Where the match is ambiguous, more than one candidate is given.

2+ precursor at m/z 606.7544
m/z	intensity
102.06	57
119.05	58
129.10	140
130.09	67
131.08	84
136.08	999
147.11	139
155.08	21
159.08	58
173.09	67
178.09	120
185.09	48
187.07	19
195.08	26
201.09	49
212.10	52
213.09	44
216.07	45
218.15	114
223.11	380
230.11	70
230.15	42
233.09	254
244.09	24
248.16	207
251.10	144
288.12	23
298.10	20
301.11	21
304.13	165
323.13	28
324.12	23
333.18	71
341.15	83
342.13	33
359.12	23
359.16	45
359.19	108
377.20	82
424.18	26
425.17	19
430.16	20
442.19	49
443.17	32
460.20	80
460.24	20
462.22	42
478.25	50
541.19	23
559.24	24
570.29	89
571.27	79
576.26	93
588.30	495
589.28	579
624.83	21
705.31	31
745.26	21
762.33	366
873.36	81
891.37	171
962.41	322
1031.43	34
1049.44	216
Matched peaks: 147.11 y1, 218.15 y2, 333.18 y3, 462.22 y4, 576.26 y5, 705.31 y6, 762.33 y7, 891.37 y8, 962.41 y9, 1049.44 y10, 251.10 b2, 129.10 y1-H2O, 130.09 y1-NH3, 559.24 y5-NH3, 873.36 y8-H2O, 1031.43 y10-H2O, 233.09 b2-H2O, 304.13 b3-H2O, 223.11 a2, 131.08 SA-CO internal, 159.08 SA internal, 173.09 AE-CO internal, 187.07 EG internal, 201.09 AE internal, 244.09 EN internal, 288.12 SAE internal, 301.11 GEN internal, 359.12 NED internal, 430.16 EGEN internal, 102.06 immonium E, 136.08 immonium Y
Possible identities:
- YSAEGENEDAK (0.99)
Chemical formula: C49H73N13O23
Precursor mass error: +0.0 ppm
Matched intensity: 61%
Cleavages seen: 10 of 10
Precursor neutral mass: 1211.494 Da

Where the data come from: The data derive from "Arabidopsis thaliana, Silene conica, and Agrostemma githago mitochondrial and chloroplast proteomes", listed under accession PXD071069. Sample conditions: organism: Arabidopsis thaliana; strain: Col-0; material: purified chloroplasts from rosette leaves; time: about 9 weeks after sowing; medium: potting mix, short day (10 h light); extract: PreOmics iST lysis, S-trap tryptic digest. Proteins were subjected to digestion with trypsin. Spectra from Q Exactive HF, fragmentation method HCD.